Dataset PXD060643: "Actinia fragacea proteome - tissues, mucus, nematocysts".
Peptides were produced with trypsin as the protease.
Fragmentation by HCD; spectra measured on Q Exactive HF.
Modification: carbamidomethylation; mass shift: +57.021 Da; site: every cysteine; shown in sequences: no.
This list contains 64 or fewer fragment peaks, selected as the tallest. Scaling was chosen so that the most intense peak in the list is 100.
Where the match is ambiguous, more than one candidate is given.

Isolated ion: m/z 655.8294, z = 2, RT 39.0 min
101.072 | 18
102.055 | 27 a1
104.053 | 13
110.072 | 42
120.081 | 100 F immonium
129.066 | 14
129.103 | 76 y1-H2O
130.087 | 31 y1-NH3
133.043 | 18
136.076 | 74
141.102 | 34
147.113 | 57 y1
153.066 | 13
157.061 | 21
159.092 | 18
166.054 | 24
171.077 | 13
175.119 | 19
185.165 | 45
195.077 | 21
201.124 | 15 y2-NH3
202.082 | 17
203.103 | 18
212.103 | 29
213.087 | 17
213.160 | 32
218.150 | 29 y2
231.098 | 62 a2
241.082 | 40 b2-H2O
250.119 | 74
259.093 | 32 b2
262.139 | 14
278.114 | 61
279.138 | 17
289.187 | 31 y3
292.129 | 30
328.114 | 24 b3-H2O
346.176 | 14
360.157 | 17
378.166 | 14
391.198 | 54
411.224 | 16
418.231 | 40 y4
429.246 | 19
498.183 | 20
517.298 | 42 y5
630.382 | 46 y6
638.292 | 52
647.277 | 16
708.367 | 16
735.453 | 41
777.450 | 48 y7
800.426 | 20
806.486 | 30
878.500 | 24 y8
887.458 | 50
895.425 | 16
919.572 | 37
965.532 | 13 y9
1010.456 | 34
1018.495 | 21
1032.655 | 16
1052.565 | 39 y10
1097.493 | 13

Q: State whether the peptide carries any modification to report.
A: No modification to report.

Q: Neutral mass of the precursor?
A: 1309.644 Da [(m/z − 1.00728) × 2].

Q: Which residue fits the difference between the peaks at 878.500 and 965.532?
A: The residue mass of serine (S) is 87.032, which matches the gap of 87.032.

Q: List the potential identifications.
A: EESSTFLVEAAK, confident

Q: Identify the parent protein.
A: Vinculin (LOC116293823, A0A6P8HPZ5, Actinia tenebrosa), residues 81 to 92.